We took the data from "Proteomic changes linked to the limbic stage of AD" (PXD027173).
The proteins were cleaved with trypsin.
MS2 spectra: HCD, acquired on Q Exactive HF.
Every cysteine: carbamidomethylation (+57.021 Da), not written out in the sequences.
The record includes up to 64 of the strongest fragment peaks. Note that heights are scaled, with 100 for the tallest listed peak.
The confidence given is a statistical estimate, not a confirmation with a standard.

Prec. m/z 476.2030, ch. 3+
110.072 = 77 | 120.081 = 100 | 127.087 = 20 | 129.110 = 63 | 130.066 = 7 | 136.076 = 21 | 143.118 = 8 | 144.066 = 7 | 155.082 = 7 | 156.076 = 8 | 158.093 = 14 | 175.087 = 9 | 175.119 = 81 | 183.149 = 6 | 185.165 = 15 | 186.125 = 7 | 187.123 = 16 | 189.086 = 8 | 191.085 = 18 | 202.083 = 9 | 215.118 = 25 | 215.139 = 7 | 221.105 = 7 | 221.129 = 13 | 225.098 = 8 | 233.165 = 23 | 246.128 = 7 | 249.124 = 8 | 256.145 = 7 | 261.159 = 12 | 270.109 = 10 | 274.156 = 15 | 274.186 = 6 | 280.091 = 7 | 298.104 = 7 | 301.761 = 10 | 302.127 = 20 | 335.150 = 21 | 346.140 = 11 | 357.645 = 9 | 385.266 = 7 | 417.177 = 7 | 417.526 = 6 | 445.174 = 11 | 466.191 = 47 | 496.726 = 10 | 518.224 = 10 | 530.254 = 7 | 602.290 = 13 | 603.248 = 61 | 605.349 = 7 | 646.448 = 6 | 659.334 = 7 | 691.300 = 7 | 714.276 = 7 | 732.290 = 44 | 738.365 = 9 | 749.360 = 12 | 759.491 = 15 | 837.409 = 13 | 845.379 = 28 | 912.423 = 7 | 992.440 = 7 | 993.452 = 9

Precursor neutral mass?
1425.587 Da, where the mass equals 3 times (m/z − 1.00728).

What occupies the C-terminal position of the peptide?
R = arginine.

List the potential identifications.
M(+15.99)ADTFLEHMCR
Confidence: 99%

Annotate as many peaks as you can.
110.072 -> imm H, 120.081 -> imm F, 155.082 -> b2-CH4SO, 158.093 -> y1-NH3, 175.119 -> y1, 191.085 -> a2, 221.129 -> internal TF-CO, 233.165 -> internal FL-CO, 249.124 -> internal TF, 261.159 -> internal FL, 270.109 -> b3-CH4SO, 302.127 -> y4 2+, 335.150 -> y2, 357.645 -> y5-H2O 2+, 466.191 -> y3, 496.726 -> y7 2+, 518.224 -> b5-CH4SO, 603.248 -> y4, 714.276 -> y5-H2O, 732.290 -> y5, 845.379 -> y6, 992.440 -> y7

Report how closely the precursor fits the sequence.
Calculated m/z: 476.2019; error: +2.3 ppm.

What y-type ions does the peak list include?
y1, y2, y3, y4, y5, y6 and y7.

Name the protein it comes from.
Pyruvate kinase PKM (PKM, P14618), residues 22 to 32.